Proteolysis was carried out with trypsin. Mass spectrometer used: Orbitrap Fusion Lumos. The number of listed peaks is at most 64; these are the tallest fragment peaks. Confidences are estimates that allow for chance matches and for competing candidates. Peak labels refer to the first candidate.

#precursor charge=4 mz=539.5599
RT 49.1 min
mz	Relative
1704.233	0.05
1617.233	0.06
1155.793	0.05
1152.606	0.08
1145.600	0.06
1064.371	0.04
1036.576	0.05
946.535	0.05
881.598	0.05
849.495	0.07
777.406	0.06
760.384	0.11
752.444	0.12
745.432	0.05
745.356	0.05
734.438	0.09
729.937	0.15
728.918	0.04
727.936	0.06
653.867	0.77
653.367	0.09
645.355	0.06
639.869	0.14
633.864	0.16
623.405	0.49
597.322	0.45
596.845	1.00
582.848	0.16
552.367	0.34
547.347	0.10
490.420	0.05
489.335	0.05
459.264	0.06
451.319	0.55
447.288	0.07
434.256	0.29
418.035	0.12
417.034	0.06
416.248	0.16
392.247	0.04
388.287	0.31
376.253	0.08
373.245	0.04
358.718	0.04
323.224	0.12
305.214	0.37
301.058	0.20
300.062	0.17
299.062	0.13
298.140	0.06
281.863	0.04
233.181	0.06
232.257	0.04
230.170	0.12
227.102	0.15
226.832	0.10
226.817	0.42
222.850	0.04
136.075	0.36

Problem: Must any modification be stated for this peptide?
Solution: Yes, the peptide is modified: a TMTpro tag on the N-terminus, a TMTpro tag on K4 and a TMTpro tag on K10.

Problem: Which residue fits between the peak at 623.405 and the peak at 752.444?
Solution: The residue matching the gap of 129.039 is glutamate (E), residue mass 129.043.

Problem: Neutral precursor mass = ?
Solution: 2154.210 Da, which is the difference m/z − 1.00728 multiplied by 4.

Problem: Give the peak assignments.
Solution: 451.319 [y(1)], 552.367 [y(2)], 623.405 [y(3)], 752.444 [y(4)], 849.495 [y(5)], 434.256 [b(1)], 597.322 [b(2)], 760.384 [b(3)], 596.845 [b(4)^2+], 653.867 [b(5)^2+], 734.438 [y(4)-18], 416.248 [y(5)-18^2+], 645.355 [b(5)-17^2+], 227.102 [internal PE], 298.140 [internal PEA], 547.347 [internal K(+304.21)N], 136.075 [imm(Y)], 305.214 [cleaved tag]

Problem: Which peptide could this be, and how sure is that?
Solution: (+304.21)-EYYK(+304.21)NPEATK(+304.21)
Assignment confidence: 0.99
Alternative assignments: none

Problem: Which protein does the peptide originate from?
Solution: Long-chain fatty-acid-CoA ligase (Bd3149, Q6MIK6), residues 420 to 429.

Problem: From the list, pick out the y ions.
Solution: y1, y2, y3, y4 and y5.